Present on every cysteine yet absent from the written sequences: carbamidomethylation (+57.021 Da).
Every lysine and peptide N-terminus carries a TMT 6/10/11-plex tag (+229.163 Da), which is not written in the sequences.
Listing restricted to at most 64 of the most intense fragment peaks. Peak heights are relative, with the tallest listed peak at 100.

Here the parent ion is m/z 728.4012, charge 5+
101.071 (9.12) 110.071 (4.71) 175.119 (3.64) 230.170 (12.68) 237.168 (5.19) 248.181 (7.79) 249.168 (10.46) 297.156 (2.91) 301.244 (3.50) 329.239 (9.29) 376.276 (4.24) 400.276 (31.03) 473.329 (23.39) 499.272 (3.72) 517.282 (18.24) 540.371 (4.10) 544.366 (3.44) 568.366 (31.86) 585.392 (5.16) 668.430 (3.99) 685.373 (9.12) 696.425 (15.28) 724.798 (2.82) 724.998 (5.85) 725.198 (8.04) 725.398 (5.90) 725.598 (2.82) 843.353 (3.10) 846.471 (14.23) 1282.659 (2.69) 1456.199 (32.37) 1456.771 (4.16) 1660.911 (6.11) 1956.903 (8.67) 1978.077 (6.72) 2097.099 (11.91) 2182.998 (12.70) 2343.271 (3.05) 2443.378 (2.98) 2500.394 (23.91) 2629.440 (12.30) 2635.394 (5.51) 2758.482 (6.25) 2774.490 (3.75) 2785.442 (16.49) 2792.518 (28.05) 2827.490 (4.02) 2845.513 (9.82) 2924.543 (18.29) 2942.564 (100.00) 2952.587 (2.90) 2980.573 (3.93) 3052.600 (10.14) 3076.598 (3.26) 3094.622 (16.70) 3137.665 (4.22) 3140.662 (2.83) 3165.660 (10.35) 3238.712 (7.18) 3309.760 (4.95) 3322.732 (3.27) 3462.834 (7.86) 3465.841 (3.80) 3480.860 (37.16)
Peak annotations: 2942.56 = y21, 568.37 = b4, 400.28 = b2, 2792.52 = b20, 2500.39 = y17, 473.33 = y2, 2924.54 = y21-18, 3094.62 = b23, 696.43 = b5, 846.47 = y6, 230.17 = whole tag, 2629.44 = y18, 3165.66 = b24, 3052.60 = y22-18, 2845.51 = y20, 329.24 = b1, 101.07 = imm. Q, 725.20 = p-17^5 13C, 3238.71 = y24, 1978.08 = b15, 2758.48 = y19, 1660.91 = y11, 725.40 = p-17^5 13C2, 725.00 = p-17^5, 237.17 = y2^2, 3309.76 = y25, 376.28 = y1, 3137.67 = a24, 540.37 = a4, 2827.49 = y20-18, 668.43 = a5, 2980.57 = b22, 2774.49 = b20-18, 301.24 = a1, 544.37 = y3, 3076.60 = b23-18, 2443.38 = y16, 297.16 = internal PAQ, 2952.59 = a22, 725.60 = p-17^5 13C3, 724.80 = p-18^5
Possible sequences: {"VAPAQPSEEGPGRKDENKVDGMNAPK": 0.99}
Elemental formula: C145[13C]16H265N39[15N]4O49S; Bond coverage: 15 of 25; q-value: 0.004; Protein: Eukaryotic translation initiation factor 4B (EIF4B, P23588); Position in protein: 512-537; Neutral mass: 3636.970 Da; Stretches of unproven order: P3-A4, P11-D15, E16-D20, G21-M22

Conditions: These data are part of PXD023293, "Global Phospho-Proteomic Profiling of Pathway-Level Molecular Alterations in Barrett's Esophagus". The sample was taken from Homo sapiens. Experimental condition: material: esophageal biopsy; multiplexed: Barrett's esophagus, paired adjacent normal and non-Barrett's control biopsies. The protein sample was treated with trypsin for digestion. Analysis was carried out on Q Exactive HF-X. Multiply charged fragments may be listed at their singly charged m/z, since the data were charge-deconvoluted.